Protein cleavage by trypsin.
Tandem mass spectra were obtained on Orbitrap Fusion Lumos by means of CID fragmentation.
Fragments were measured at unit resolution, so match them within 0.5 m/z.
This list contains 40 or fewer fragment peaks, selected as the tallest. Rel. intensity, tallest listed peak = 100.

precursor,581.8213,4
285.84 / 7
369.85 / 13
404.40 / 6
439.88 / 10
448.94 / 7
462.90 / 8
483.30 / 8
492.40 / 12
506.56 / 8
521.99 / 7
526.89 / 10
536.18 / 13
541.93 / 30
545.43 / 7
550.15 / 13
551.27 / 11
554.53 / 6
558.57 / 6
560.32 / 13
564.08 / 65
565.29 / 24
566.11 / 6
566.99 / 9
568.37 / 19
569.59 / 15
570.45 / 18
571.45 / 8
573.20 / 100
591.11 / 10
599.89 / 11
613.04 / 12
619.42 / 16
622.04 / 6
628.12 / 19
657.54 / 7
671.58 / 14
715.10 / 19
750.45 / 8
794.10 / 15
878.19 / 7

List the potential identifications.
  [TMTpro]-HQPASASSTAASPAHPAK[TMTpro] | confident, 99%

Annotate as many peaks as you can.
619.42 y3, 462.90 y6^2+, 506.56 y7^2+, 541.93 y8^2+, 628.12 y10^2+, 671.58 y11^2+, 715.10 y12^2+, 750.45 y13^2+, 794.10 y14^2+, 878.19 y16^2+, 570.45 b2, 285.84 b2^2+, 369.85 b4^2+, 448.94 b6^2+, 492.40 b7^2+, 622.04 b10^2+, 657.54 b11^2+, 613.04 b10-H2O^2+, 571.45 b2 isotope